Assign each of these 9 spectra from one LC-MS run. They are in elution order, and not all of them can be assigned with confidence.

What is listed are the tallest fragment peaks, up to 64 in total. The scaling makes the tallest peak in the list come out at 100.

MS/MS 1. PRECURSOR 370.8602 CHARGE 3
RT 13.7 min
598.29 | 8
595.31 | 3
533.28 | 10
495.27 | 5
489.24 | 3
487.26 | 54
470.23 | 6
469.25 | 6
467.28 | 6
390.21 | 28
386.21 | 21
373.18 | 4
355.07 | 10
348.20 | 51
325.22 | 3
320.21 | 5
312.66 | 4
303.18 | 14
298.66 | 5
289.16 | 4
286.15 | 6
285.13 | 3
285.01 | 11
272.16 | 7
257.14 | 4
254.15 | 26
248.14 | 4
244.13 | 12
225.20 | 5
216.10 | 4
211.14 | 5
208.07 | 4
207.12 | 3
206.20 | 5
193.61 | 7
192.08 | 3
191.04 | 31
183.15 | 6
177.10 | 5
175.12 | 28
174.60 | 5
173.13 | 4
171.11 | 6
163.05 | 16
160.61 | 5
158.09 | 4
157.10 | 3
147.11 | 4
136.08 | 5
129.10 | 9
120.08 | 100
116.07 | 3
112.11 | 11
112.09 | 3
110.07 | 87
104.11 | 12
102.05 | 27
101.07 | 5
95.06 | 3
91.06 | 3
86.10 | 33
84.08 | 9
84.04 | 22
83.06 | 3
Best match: (+26.02)-LAHFEPSQR
Probability correct: 90%
Other possibilities: none found
Matched peaks:
imm. E-H2O 84.04
imm. L/I 86.10
imm. Q 101.07
imm. E 102.05
imm. H 110.07
imm. R-NH3 112.09
a1 112.11
imm. F 120.08
y1-NH3 158.09
b3²⁺ 174.60
y1 175.12
a2 183.15
b2 211.14
internal-SQ 216.10
y4²⁺ 244.13
b4²⁺ 248.14
internal-HF-CO 257.14
internal-HF 285.13
y2-NH3 286.15
y2 303.18
b5²⁺ 312.66
a3 320.21
b3 348.20
y3-NH3 373.18
y3 390.21
a4 467.28
y4-H2O 469.25
y4-NH3 470.23
y4 487.26
b4 495.27
y5-H2O 598.29

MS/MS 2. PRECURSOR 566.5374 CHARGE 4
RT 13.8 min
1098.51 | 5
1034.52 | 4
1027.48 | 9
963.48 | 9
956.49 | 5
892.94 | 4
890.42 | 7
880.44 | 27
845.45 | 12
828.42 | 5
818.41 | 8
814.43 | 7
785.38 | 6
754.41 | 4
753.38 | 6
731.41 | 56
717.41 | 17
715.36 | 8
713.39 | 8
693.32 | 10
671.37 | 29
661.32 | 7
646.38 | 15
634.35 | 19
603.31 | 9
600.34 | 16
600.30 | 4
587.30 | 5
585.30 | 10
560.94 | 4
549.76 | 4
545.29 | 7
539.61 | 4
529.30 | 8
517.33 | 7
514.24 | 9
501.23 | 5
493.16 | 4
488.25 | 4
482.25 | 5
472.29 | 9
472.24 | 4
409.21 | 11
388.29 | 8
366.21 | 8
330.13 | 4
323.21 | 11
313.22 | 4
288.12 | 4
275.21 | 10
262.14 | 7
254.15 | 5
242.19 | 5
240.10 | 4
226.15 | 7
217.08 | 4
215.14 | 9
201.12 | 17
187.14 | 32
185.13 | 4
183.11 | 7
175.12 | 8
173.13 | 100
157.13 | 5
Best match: TVTIKEDQ(+0.98)VM(+15.99)QQNPPKFDK
Probability correct: 30%
Other possibilities: TVTIKEDQVM(+15.99)Q(+0.98)QNPPKFDK, probability 25%; TVTIKEDQVM(+15.99)QQ(+0.98)NPPKFDK, probability 15%; TVTIKEDQVM(+15.99)QQNPPKFDK at M+1, probability 15%
Matched peaks (first sequence):
a2 173.13
b2-H2O 183.11
b2 201.12
y2 262.14
internal-PPK 323.21
y6²⁺ 366.21
y3 409.21
internal-PKFD 488.25
internal-PPKFD 585.30
y5 634.35
y6-H2O 713.39
y6 731.41
y7-NH3 828.42
y7 845.45
y8-NH3 956.49

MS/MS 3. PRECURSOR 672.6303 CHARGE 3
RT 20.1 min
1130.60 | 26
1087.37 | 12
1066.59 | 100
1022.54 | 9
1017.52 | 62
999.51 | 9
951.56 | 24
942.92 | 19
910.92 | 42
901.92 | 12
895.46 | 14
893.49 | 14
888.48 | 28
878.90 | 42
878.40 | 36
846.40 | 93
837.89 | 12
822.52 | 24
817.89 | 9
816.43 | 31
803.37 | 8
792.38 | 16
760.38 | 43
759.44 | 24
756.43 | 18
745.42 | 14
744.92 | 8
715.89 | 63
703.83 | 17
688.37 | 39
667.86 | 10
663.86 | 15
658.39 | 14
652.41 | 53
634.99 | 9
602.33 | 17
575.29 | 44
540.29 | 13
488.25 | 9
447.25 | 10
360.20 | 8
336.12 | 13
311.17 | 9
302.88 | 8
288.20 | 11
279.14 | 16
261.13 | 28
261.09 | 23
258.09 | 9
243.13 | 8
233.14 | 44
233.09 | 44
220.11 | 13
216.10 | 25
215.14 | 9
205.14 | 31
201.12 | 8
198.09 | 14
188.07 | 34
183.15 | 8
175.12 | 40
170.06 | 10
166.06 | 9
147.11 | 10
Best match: MEGDLNEM(+15.99)EIQLSQANR plus a sodium ion in place of a proton (+21.982 Da), site not determined
Probability correct: 90%
Other possibilities: none found
Matched peaks:
y1 175.12
a2 233.09
b2 261.09
y5-H2O²⁺ 279.14
y3 360.20
y4 488.25
y5 575.29
y6 688.37
y13-CH4SO²⁺ 760.38
y13²⁺ 792.38
y7 816.43
y15-CH4SO²⁺ 846.40
y15²⁺ 878.40
y15²⁺ M+1 878.90
y16-CH4SO²⁺ 910.92
y16²⁺ 942.92
b9 1087.37

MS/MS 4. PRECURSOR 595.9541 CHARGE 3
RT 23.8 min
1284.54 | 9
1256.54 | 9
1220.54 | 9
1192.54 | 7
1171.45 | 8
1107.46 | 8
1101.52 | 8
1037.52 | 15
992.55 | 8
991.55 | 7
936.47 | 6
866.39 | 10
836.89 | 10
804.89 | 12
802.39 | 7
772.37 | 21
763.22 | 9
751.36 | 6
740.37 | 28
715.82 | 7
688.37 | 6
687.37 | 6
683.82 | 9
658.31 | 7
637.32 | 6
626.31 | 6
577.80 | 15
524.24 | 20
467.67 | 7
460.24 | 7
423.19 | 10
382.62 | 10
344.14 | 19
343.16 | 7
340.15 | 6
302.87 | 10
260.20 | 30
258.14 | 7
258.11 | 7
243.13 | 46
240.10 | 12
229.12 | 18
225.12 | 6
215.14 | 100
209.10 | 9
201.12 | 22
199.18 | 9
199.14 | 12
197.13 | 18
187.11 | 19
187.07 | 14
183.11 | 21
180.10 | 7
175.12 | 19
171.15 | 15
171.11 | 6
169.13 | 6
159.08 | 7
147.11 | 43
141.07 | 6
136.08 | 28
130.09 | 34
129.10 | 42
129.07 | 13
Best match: LELDDVTSNM(+15.99)EQIIK with a sodium ion in place of a proton (+21.982 Da); the site is not settled
Probability correct: 90%
Other possibilities: none found
Matched peaks:
y1-H2O 129.10
y1-NH3 130.09
y1 147.11
a2 215.14
b2-H2O 225.12
b2 243.13
y2 260.20
internal-LDD 344.14
y11-CH4SO²⁺ 626.31
y11²⁺ 658.31
y12-CH4SO²⁺ 683.82
y12²⁺ 715.82
y13-CH4SO²⁺ 740.37
y13²⁺ 772.37
y14-CH4SO²⁺ 804.89
y14²⁺ 836.89
y8-CH4SO 936.47
y9-CH4SO 1037.52
y9 1101.52

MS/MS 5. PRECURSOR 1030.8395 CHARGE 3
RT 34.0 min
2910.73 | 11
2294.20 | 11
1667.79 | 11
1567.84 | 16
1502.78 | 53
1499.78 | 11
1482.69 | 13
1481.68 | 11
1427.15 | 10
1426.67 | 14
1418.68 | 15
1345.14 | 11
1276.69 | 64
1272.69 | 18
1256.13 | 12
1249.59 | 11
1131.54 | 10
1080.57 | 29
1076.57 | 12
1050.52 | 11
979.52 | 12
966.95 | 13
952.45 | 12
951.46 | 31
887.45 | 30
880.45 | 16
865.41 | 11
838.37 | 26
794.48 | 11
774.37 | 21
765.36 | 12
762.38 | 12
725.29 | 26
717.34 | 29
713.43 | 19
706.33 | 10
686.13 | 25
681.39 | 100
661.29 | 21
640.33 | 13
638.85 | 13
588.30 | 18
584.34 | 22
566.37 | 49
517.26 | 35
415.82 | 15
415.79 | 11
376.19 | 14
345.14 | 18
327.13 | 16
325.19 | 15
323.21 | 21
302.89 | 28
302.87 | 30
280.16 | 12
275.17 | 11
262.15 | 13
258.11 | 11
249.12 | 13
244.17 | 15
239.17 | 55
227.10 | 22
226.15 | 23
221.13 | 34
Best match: (+26.02)-VLYDAEISQIHQSVTDTNVILSM(+15.99)DNSR
Probability correct: 85%
Other possibilities: none found
Matched peaks:
b2 239.17
y2 262.15
y3 376.19
b4 517.26
b5 588.30
y6-CH4SO 661.29
b6 717.34
y6 725.29
y7-CH4SO 774.37
y7 838.37
y8-CH4SO 887.45
y8 951.46
y17²⁺ 966.95
y9 1050.52
y24²⁺ 1345.14
y25²⁺ 1426.67
y13 1481.68
y13 M+1 1482.69
y15 1667.79

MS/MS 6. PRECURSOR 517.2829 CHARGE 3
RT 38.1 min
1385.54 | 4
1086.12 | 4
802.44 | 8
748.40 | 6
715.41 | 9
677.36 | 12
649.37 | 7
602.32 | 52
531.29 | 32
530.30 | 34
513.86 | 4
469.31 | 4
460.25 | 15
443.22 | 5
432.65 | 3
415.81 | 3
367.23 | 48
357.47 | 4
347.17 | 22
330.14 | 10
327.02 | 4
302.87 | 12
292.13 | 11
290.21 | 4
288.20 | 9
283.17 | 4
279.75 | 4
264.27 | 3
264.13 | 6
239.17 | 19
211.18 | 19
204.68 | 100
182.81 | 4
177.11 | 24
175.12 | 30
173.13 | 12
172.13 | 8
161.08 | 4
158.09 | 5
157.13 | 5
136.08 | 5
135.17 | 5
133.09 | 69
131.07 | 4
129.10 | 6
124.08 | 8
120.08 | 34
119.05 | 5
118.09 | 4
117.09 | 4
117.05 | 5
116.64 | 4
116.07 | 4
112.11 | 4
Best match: (+26.02)-VIQYFASIAAIGDR
Probability correct: 90%
Other possibilities: none found
Matched peaks:
imm. F 120.08
imm. Y 136.08
y1-NH3 158.09
y1 175.12
a2 211.18
b2 239.17
internal-QY-CO 264.13
internal-QY 292.13
y3-NH3 330.14
y3 347.17
b3 367.23
y4-NH3 443.22
y4 460.25
b4 530.30
y5 531.29
y6 602.32
a5 649.37
b5 677.36
y7 715.41
b6 748.40
y8 802.44

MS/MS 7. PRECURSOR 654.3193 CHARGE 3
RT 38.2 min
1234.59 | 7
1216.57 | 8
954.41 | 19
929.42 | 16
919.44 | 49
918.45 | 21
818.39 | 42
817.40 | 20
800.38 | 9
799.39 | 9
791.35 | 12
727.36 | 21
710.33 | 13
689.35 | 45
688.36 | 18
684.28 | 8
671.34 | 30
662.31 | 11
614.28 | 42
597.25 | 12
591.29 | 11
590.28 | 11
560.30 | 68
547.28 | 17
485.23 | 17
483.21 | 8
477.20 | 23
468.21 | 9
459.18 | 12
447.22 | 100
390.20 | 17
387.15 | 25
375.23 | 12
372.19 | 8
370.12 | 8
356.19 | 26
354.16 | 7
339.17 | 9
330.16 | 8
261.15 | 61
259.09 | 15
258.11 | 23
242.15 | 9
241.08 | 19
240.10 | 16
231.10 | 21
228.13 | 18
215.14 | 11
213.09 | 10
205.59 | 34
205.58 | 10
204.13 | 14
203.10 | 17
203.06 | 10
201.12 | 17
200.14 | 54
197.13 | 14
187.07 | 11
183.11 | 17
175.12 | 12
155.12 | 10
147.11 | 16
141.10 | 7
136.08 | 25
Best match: NLQEEISDLTEQLGEGGK at M+1
Probability correct: 75%
Other possibilities: NLQEEISDLTEQ(+0.98)LGEGGK, probability 10%
The extra dalton could be deamidation or an isotope peak.
Matched peaks (first sequence):
y1 147.11
internal-IS-H2O 183.11
internal-GE 187.07
internal-LT-H2O 197.13
a2 200.14
internal-IS 201.12
internal-SD 203.06
internal-TE-CO 203.10
y2 204.13
internal-TE-H2O 213.09
internal-LT 215.14
b2 228.13
internal-TE 231.10
internal-QE-H2O 240.10
internal-EE-H2O 241.08
internal-LQ 242.15
internal-QE 258.11
internal-EE 259.09
y3 261.15
internal-EIS 330.16
b3-NH3 339.17
b3 356.19
y4-H2O 372.19
internal-QEE 387.15
y4 390.20
y5 447.22
b4-NH3 468.21
b4 485.23
y6 560.30
b5-NH3 597.25
b5 614.28
y7-NH3 671.34
y7 688.36
b6-NH3 710.33
b6 727.36
y8-H2O 799.39
y8-NH3 800.38
y8 817.40
y9 918.45
b8 929.42
y12-NH3 1216.57

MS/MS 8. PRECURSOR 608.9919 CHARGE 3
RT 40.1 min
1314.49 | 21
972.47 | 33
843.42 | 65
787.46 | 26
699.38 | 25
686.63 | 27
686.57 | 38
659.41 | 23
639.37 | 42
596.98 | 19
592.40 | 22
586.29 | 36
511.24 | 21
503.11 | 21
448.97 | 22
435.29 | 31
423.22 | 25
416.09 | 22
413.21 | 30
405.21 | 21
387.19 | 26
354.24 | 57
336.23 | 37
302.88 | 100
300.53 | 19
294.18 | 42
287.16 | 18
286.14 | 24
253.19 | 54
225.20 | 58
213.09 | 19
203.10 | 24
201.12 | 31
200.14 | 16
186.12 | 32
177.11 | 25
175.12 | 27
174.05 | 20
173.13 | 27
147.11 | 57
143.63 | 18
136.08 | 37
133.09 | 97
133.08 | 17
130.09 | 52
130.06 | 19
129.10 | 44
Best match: (+26.02)-ILTVEGLTEGSLYEFK
Probability correct: 90%
Other possibilities: none found
Matched peaks:
y1-H2O 129.10
y1-NH3 130.09
imm. Y 136.08
y1 147.11
internal-TV-CO 173.13
internal-TV 201.12
a2 225.20
b2 253.19
internal-VEG 286.14
y2 294.18
b3-H2O 336.23
b3 354.24
internal-TVEG 387.19
y3-H2O 405.21
y7-H2O²⁺ 413.21
y3 423.22
b4-H2O 435.29
y4 586.29
b6 639.37
y5 699.38
y7 843.42
y8 972.47

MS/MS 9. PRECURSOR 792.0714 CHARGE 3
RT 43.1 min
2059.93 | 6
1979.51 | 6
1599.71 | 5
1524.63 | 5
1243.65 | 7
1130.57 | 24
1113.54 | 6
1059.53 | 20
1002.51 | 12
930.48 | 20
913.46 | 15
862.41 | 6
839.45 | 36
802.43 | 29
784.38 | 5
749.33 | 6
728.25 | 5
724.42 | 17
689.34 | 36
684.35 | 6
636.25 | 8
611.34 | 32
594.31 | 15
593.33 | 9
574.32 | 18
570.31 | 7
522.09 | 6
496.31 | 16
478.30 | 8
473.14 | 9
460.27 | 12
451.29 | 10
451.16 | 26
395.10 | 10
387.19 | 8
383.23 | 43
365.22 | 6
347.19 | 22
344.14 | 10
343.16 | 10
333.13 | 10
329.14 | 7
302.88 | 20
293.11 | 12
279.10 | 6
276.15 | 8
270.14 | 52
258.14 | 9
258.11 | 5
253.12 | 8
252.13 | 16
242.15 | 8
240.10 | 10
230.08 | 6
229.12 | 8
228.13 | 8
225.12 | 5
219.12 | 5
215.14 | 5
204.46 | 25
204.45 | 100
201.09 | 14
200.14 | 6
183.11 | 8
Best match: (+42.01)-LNLLDLDYELAEQLDNIAEK
Probability correct: 75%
Other possibilities: none found
Matched peaks:
internal-NL-CO 200.14
internal-AE 201.09
internal-NL 228.13
internal-LD 229.12
internal-DN 230.08
internal-EQ-H2O 240.10
a2 242.15
b2-H2O 252.13
b2-NH3 253.12
internal-EQ 258.11
y2-H2O 258.14
b2 270.14
y2 276.15
internal-DY 279.10
internal-YE 293.11
internal-AEQ 329.14
internal-LDN 343.16
internal-DLD 344.14
y3 347.19
b3-H2O 365.22
b3 383.23
y4 460.27
b4-H2O 478.30
b4 496.31
y5 574.32
b5-H2O 593.33
b5-NH3 594.31
b5 611.34
y6 689.34
b6 724.42
y7 802.43
b7 839.45
y8-NH3 913.46
y8 930.48
b8 1002.51
y9 1059.53
b9-H2O 1113.54
y10 1130.57
y11 1243.65

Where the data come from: Taxonomy: Mus musculus. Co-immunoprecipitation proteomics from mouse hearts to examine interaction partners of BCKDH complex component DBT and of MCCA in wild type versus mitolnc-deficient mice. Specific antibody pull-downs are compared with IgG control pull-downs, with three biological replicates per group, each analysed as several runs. Sample details: genotype: wild type; treatment: anti-MCCA antibody pull-down. Digested with trypsin. Spectra from Q Exactive, fragmentation method HCD.